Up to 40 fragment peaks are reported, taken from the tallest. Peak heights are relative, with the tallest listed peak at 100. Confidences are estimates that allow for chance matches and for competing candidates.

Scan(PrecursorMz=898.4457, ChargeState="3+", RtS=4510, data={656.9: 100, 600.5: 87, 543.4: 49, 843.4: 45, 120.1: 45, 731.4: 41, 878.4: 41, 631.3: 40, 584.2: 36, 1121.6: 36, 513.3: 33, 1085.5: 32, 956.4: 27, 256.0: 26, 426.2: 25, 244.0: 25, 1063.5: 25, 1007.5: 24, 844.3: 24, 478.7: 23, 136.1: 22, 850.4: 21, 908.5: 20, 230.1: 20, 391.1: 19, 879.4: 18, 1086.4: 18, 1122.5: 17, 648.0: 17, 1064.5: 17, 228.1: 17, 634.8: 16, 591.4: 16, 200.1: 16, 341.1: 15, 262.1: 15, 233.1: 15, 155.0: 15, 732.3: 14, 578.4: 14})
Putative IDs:
- AYR(+10)DDPDLENLLFNEFFASAVTK(+8): near certain, 99%
Modifications: a heavy SILAC label on R3 and a heavy SILAC label on K23; Theoretical neutral mass: 2692.3140 Da; Species: Saccharomyces cerevisiae; Measured neutral mass: 2692.315 Da; Stretches of unproven order: A1-D5, P6-D7, A20-V21
Marked peaks: 120.1 (F immonium); 136.1 (Y immonium); 155.0 (y1+); 256.0 (y2+); 426.2 (y4+); 478.7 (b8++); 513.3 (y5+); 543.4 (b9++); 584.2 (y6+); 600.5 (b10++); 631.3 (b5+); 634.8 (y11++); 648.0 (b11-H2O++); 656.9 (b11++); 731.4 (y7+); 732.3 (y7+ isotope); 843.4 (b7+); 844.3 (b7+ isotope); 878.4 (y8+); 879.4 (y8+ isotope); 908.5 (b15++); 956.4 (b8+); 1007.5 (y9+); 1085.5 (b9+); 1086.4 (b9+ isotope); 1121.6 (y10+); 1122.5 (y10+ isotope)

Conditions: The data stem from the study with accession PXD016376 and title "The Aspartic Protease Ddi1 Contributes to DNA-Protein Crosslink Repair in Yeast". The analysed material came from Saccharomyces cerevisiae. The study asks whether the conserved aspartic protease Ddi1 helps repair DNA-protein crosslinks in budding yeast. Chromatin from yeast lacking WSS1 and DDI1, complemented with either wild-type DDI1 or the protease-dead ddi1-D220A and treated with hydroxyurea, was compared by SILAC proteomics. Conditions of this sample: material: chromatin fraction. enzyme=trypsin. Spectra were recorded on Orbitrap Fusion using HCD fragmentation. Fragment masses are of low resolution, good to about 0.5 m/z.